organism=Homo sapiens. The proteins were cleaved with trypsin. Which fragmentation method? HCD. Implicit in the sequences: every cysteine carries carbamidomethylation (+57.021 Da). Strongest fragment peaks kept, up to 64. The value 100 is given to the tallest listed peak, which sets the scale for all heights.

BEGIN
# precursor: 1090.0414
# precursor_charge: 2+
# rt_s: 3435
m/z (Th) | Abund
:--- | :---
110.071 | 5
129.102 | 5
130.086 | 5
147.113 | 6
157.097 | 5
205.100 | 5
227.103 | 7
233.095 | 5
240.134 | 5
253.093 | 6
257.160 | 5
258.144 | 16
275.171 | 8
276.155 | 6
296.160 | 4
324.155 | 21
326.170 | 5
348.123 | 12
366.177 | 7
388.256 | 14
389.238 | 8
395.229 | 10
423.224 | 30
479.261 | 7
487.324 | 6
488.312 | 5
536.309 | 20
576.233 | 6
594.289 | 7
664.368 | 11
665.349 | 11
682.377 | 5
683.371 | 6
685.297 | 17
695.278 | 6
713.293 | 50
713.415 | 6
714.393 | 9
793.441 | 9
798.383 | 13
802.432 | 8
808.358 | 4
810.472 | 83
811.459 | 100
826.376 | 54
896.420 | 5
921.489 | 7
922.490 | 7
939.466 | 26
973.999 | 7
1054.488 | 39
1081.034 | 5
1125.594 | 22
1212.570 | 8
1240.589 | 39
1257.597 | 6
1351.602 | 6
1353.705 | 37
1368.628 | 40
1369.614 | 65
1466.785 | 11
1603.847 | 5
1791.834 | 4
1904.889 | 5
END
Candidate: TMDIDHILDWQ(+0.98)PPEVIQK
Confidence in the match: 99%
Modified residues: deamidation on Q11; Chemical formula: C98H151N23O31S; Theoretical neutral mass: 2178.0667 Da; Organism: Homo sapiens; Residues whose order the peaks leave open: T1-M2, I4-D5, W10-Q11, P13-E14
Annotation: 147.113 [y1 +K]; 275.171 [y2 +Q]; 388.256 [y3 +I]; 487.324 [y4 +V]; 713.415 [y6 +PE]; 810.472 [y7 +P]; 1125.594 [y9 +WQ(+0.98)]; 1353.705 [y11 +LD]; 1466.785 [y12 +I]; 1603.847 [y13 +H]; 802.432 [y13^2]; 973.999 [y16^2 +DID]; 233.095 [b2 +TM]; 348.123 [b3 +D]; 576.233 [b5 +ID]; 713.293 [b6 +H]; 826.376 [b7 +I]; 939.466 [b8 +L]; 1054.488 [b9 +D]; 1369.614 [b11 +WQ(+0.98)]; 1791.834 [b15]; 896.420 [b15^2]; 129.102 [y1-H2O]; 130.086 [y1-NH3]; 257.160 [y2-H2O]; 258.144 [y2-NH3]; 793.441 [y7-NH3]; 922.490 [y8-NH3]; 695.278 [b6-H2O]; 808.358 [b7-H2O]; 1351.602 [b11-H2O]; 205.100 [a2]; 685.297 [a6]; 798.383 [a7]; 1081.034 [precursor-H2O^2]; 227.103 [int Q(+0.98)P]; 253.093 [int DH]; 324.155 [int Q(+0.98)PP]; 326.170 [int PEV]; 366.177 [int IDH]; 423.224 [int PPEV]; 479.261 [int IDHI]; 536.309 [int PPEVI]; 664.368 [int PPEVIQ]; 110.071 [Imm-H]